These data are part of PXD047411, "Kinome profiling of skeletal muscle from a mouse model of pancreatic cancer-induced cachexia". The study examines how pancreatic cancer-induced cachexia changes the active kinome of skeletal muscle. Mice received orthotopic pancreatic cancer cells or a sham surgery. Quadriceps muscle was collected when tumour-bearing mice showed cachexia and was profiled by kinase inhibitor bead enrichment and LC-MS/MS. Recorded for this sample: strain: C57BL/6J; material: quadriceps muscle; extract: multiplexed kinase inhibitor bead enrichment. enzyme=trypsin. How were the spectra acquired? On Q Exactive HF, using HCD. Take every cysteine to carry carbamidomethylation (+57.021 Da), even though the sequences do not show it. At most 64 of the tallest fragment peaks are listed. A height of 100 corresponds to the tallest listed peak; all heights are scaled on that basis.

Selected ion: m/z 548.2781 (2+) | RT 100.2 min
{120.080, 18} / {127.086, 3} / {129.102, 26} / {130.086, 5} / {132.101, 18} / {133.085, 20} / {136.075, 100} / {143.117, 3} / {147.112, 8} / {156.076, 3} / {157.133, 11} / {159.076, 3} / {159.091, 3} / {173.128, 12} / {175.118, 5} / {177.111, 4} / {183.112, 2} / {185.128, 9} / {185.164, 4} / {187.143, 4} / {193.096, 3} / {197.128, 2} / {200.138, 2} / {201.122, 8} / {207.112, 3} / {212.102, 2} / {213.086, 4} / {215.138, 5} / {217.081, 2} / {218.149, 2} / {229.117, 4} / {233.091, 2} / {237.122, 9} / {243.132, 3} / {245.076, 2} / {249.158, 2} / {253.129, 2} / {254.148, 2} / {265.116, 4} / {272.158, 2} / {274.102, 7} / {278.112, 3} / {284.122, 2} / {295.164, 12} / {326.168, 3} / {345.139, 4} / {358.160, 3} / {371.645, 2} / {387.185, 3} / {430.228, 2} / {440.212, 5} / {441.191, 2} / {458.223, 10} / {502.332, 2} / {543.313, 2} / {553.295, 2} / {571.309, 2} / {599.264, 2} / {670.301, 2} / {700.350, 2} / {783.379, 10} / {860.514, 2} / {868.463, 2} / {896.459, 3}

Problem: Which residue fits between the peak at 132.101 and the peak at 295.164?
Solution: A residue mass of 163.063, that of tyrosine (Y), matches the observed gap of 163.063.

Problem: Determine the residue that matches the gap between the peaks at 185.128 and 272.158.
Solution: Difference 87.030, in line with serine (S) (residue mass 87.032).

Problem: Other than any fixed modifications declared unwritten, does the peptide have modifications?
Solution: No reportable modification.

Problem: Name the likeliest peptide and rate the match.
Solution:
1. LASADIETYL, probability 0.99

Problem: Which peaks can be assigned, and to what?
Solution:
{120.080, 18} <none> / {127.086, 3} <none> / {129.102, 26} <none> / {130.086, 5} <none> / {132.101, 18} <y1> / {133.085, 20} <none> / {136.075, 100} <Imm-Y> / {143.117, 3} <none> / {147.112, 8} <none> / {156.076, 3} <none> / {157.133, 11} <a2> / {159.076, 3} <int. AS> / {159.091, 3} <none> / {173.128, 12} <none> / {175.118, 5} <none> / {177.111, 4} <none> / {183.112, 2} <none> / {185.128, 9} <b2> / {185.164, 4} <none> / {187.143, 4} <none> / {193.096, 3} <none> / {197.128, 2} <none> / {200.138, 2} <none> / {201.122, 8} <int. DI-CO> / {207.112, 3} <none> / {212.102, 2} <none> / {213.086, 4} <none> / {215.138, 5} <int. IE-CO> / {217.081, 2} <none> / {218.149, 2} <none> / {229.117, 4} <int. DI> / {233.091, 2} <none> / {237.122, 9} <int. TY-CO> / {243.132, 3} <int. IE> / {245.076, 2} <none> / {249.158, 2} <none> / {253.129, 2} <none> / {254.148, 2} <b3-H2O> / {265.116, 4} <int. TY> / {272.158, 2} <b3> / {274.102, 7} <int. SAD> / {278.112, 3} <none> / {284.122, 2} <none> / {295.164, 12} <y2> / {326.168, 3} <none> / {345.139, 4} <int. ASAD> / {358.160, 3} <int. DIE> / {371.645, 2} <none> / {387.185, 3} <int. SADI> / {430.228, 2} <a5> / {440.212, 5} <b5-H2O> / {441.191, 2} <none> / {458.223, 10} <b5> / {502.332, 2} <none> / {543.313, 2} <a6> / {553.295, 2} <b6-H2O> / {571.309, 2} <b6> / {599.264, 2} <none> / {670.301, 2} <none> / {700.350, 2} <b7> / {783.379, 10} <b8-H2O> / {860.514, 2} <none> / {868.463, 2} <none> / {896.459, 3} <none>

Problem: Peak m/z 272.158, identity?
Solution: mz=272.158; ion=b3; description=the first 3 residues (LAS), charge 1+